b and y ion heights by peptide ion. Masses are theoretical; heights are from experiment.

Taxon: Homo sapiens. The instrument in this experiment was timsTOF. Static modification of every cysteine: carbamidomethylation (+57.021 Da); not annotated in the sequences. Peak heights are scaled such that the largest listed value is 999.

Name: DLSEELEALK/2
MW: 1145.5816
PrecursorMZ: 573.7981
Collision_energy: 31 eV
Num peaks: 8
316.150 834 b(3)+
331.234 660 y(3)+
460.277 348 y(4)+
573.361 806 y(5)+
574.235 376 b(5)+
702.403 999 y(6)+
831.446 412 y(7)+
918.478 871 y(8)+

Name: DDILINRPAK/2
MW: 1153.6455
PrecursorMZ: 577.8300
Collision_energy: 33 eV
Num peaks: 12
315.203 455 y(3)+
344.145 999 b(3)+
457.229 401 b(4)+
471.304 293 y(4)+
570.313 297 b(5)+
585.347 725 y(5)+
698.431 987 y(6)+
811.515 914 y(7)+
840.457 363 b(7)+
924.599 478 y(8)+
937.510 154 b(8)+
1008.547 216 b(9)+

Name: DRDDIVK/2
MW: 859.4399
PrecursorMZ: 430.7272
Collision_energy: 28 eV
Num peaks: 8
246.181 410 y(2)+
272.135 147 b(2)+
359.265 133 y(3)+
387.162 147 b(3)+
502.189 999 b(4)+
589.319 131 y(5)+
615.273 619 b(5)+
714.342 346 b(6)+

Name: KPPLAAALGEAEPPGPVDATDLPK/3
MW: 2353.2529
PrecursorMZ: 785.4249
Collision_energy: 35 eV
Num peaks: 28
244.166 187 y(2)+
410.258 141 b(9)++
436.292 43 b(4)+
472.277 89 y(4)+
474.779 78 b(10)++
478.258 155 y(9)++
507.329 112 b(5)+
510.298 256 b(11)++
555.295 126 y(11)++
574.819 82 b(12)++
603.822 999 y(12)++
644.361 135 y(6)+
649.403 18 b(7)+
668.343 118 y(13)++
671.872 118 b(14)++
700.383 139 b(15)++
703.862 18 y(14)++
759.388 18 y(7)+
762.487 116 b(8)+
819.509 107 b(9)+
891.475 125 b(19)++
948.551 43 b(10)+
955.509 77 y(9)+
1012.531 55 y(10)+
1019.588 126 b(11)+
1109.584 93 y(11)+
1148.631 141 b(12)+
1206.636 125 y(12)+

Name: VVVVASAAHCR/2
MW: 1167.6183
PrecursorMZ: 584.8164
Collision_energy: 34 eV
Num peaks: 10
298.213 185 b(3)+
335.150 214 y(2)+
472.209 260 y(3)+
543.246 532 y(4)+
555.350 89 b(6)+
614.283 182 y(5)+
701.315 392 y(6)+
772.352 999 y(7)+
871.420 218 y(8)+
970.489 325 y(9)+

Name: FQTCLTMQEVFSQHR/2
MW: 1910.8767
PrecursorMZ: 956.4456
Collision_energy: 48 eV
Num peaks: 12
312.178 652 y(2)+
440.236 989 y(3)+
527.268 683 y(4)+
650.297 235 b(5)+
674.337 316 y(5)+
751.344 938 b(6)+
773.405 408 y(6)+
902.448 907 y(7)+
1030.506 999 y(8)+
1161.547 601 y(9)+
1262.595 601 y(10)+
1375.679 377 y(11)+

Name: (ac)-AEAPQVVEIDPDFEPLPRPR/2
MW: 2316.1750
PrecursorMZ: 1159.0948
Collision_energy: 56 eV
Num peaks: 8
314.135 802 b(3)+
525.326 794 y(4)+
539.246 401 b(5)+
638.314 999 b(6)+
735.462 376 y(6)+
979.509 179 b(9)+
1011.573 504 y(8)+
1223.653 658 y(10)+

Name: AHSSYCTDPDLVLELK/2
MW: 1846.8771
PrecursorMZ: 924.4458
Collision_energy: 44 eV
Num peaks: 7
296.135 388 b(3)+
502.324 61 y(4)+
546.231 999 b(5)+
714.476 678 y(6)+
922.336 194 b(8)+
926.556 54 y(8)+
1247.500 54 b(11)+